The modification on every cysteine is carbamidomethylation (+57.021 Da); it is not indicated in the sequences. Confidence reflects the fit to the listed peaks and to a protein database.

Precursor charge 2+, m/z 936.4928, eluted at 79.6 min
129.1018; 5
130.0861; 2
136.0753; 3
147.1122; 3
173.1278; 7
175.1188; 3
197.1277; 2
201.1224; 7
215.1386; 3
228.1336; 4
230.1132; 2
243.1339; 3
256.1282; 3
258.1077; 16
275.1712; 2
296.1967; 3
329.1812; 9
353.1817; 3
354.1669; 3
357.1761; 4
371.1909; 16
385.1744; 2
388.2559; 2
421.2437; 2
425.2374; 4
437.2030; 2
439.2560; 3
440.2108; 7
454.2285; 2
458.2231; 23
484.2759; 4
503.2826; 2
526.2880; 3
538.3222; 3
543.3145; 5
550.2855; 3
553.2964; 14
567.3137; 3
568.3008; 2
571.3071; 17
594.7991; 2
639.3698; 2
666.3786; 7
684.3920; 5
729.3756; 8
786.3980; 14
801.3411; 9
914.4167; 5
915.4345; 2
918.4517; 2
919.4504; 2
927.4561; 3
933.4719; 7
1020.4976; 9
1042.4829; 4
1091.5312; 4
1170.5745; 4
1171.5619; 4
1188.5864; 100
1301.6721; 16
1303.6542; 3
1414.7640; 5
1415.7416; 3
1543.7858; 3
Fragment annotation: y1-H2O at 129.10, y1-NH3 at 130.09, y1 at 147.11, a2 at 173.13, b2 at 201.12, int(EL-CO) at 215.14, int(VQ) at 228.13, int(QE-CO) at 230.11, int(EL) at 243.13, int(PAS) at 256.13, int(QE) at 258.11, y2 at 275.17, b3 at 329.18, int(QEL-H2O) at 353.18, int(VQE) at 357.18, int(QEL) at 371.19, y3 at 388.26, b4-H2O at 440.21, b4 at 458.22, int(QELL) at 484.28, y4 at 503.28, a5 at 543.31, b5-H2O at 553.30, b5 at 571.31, y11++ at 594.80, b6-H2O at 666.38, b6 at 684.39, y6 at 729.38, y7 at 786.40, y8 at 933.47, y9 at 1020.50, y10 at 1091.53, y11-H2O at 1170.57, y11-NH3 at 1171.56, y11 at 1188.59, y12 at 1301.67, y13 at 1414.76, y14 at 1543.79
Peptide candidates: {"TVQELLPASFGPEDLQK": "99%"}
Mods: none
Formula: C84H134N20O28
Monoisotopic mass: 1870.9676 Da
Matched intensity: 81%
Source protein: Cytidine deaminase (Cda, P56389)
Observed mass: 1870.971 Da

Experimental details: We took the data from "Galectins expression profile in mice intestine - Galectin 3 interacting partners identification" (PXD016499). The sample comes from Mus musculus. Experimental condition: strain: C57BL/6; material: jejunum enterocytes. Protein cleavage by trypsin. Fragmentation was carried out by HCD.